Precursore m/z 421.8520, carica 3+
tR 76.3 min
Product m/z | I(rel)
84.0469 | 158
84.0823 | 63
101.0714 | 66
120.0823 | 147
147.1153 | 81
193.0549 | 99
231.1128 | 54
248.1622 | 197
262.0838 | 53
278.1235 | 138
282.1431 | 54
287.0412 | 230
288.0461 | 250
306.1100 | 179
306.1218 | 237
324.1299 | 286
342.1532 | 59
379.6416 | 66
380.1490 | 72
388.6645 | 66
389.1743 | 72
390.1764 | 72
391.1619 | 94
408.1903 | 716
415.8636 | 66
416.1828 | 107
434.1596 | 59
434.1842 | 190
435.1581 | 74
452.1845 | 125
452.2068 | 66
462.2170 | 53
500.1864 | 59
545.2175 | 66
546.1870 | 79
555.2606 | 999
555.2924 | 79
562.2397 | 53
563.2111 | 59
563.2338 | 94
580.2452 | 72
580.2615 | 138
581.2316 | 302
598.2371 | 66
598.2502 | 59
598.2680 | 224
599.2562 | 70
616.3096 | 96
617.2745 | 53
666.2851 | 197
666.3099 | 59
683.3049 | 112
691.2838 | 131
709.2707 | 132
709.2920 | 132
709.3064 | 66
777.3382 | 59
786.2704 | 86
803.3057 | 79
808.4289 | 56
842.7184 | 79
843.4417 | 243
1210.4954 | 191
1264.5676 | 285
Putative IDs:
#1 (+57.02)-EHQEQFC(+57.02)TK | leaning, 65%
#2 EH(+57.02)QEQFC(+57.02)TK | doubtful, 10%
Same sequence; the site is what is uncertain.
Neutral mass: 1262.534 Da
Peak identities for the first candidate: 84.0823 (Imm-K-NH3), 101.0714 (Imm-Q), 120.0823 (Imm-F), 147.1153 (y1), 248.1622 (y2), 262.0838 (internal C(+57.02)T), 306.1218 (b2-H2O), 324.1299 (b2), 390.1764 (y3-H2O), 391.1619 (y3-NH3), 408.1903 (y3), 416.1828 (precursor-NH3^3+), 434.1842 (b3-H2O), 435.1581 (b3-NH3), 452.1845 (b3), 500.1864 (b7-NH3^2+), 555.2606 (y4), 581.2316 (b4), 666.2851 (y5-NH3), 691.2838 (b5-H2O), 709.2920 (b5)

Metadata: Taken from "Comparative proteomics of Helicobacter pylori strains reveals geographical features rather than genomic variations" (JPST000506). Sample conditions: organism: Helicobacter pylori. Protease used: trypsin.